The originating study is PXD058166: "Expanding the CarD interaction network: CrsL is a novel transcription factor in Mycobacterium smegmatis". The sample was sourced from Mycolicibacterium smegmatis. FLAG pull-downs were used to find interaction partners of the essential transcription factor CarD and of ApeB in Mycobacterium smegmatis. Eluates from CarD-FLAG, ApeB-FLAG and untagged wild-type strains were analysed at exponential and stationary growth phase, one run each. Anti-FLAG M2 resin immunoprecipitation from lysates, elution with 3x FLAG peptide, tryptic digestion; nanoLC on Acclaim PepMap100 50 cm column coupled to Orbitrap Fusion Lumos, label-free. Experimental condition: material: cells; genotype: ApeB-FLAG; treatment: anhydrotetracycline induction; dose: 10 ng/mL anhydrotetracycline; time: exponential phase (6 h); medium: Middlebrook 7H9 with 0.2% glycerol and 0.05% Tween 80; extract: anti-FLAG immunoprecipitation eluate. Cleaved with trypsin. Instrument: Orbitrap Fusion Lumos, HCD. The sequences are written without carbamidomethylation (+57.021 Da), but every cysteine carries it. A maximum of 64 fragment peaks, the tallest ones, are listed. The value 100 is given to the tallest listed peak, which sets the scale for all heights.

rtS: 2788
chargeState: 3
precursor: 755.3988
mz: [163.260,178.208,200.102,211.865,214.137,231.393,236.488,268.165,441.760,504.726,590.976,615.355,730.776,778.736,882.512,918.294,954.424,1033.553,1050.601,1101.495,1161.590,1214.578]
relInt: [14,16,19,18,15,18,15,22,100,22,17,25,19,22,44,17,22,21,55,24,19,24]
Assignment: AQSFADGVHTSIPAPGLGALGAAR, probability 60%
Assignments: y7 615.36, y10 882.51, y10 2+ 441.76, y12 1050.60, b2 200.10, b11 1101.50, b12 1214.58, internal PGL 268.17